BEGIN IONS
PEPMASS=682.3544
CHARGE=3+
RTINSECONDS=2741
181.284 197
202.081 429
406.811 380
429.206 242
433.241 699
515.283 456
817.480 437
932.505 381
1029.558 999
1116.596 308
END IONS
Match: NSNINTLTASPDGTLIASAGK
Reliability: 0.90
PTMs: none | Chemical formula: C85H145N25O33 | Bond coverage: 7 of 20 | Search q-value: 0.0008 | From protein: Small ribosomal subunit protein RACK1 (ASC1, P38011) | Termini: one end was not made by the enzyme | Order not fixed by the main ion series: N1-S2, N3-I4, N5-A9, G13-I16, A17-K21
Assigned peaks: 433.24 = y5; 817.48 = y9; 932.51 = y10; 1029.56 = y11; 515.28 = y11^2; 1116.60 = y12; 202.08 = b2; 429.21 = b4

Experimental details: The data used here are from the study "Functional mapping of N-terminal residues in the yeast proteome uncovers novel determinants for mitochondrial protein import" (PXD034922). Source organism: Saccharomyces cerevisiae. Digestion protease: trypsin. Acquisition: HCD on Q Exactive.